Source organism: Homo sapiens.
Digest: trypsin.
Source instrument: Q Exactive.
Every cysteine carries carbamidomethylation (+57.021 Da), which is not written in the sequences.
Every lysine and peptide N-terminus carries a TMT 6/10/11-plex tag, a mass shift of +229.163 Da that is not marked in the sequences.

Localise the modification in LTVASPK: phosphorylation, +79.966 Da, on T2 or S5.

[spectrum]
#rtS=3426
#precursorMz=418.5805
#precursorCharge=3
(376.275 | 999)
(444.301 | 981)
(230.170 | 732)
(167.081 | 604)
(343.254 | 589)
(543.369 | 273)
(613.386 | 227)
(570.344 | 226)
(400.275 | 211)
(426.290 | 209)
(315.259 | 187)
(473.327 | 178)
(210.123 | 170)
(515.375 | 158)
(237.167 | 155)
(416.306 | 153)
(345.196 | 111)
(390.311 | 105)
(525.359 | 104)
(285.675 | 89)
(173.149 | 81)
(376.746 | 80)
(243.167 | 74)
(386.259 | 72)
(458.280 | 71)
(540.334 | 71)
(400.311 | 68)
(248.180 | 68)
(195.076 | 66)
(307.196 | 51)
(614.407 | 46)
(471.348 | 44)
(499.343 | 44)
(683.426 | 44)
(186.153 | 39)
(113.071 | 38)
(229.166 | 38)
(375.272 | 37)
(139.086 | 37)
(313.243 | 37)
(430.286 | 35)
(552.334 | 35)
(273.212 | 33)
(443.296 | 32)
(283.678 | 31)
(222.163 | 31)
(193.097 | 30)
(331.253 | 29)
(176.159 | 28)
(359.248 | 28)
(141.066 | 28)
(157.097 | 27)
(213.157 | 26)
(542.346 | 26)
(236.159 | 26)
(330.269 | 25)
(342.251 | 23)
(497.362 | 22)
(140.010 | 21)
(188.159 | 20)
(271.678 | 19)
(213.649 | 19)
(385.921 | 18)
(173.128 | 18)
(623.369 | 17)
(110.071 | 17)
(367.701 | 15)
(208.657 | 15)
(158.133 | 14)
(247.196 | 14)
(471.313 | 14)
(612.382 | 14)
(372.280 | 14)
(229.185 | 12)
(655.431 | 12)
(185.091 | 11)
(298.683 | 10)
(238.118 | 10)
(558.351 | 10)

Judged by b2 at 444.301, b3 at 543.369 and b4 at 614.407, the fit is to S5 and not to T2. Site = S5; peptide = LTVAS[Phospho]PK.

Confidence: secure
Interpreted peaks:
- tag ion, 230.17
- y2 2+, 237.17
- y3-H3PO4 2+, 271.68
- y4-H3PO4 2+, 307.20
- a1, 315.26
- b1, 343.25
- y1-NH3, 359.25
- y1, 376.28
- p-H3PO4 3+, 385.92
- a2, 416.31
- b2-H2O, 426.29
- b2, 444.30
- y2, 473.33
- a3, 515.38
- b3-H2O, 525.36
- y3-H3PO4, 542.35
- b3, 543.37
- y4-H3PO4, 613.39
- b4, 614.41
- b5-H3PO4, 683.43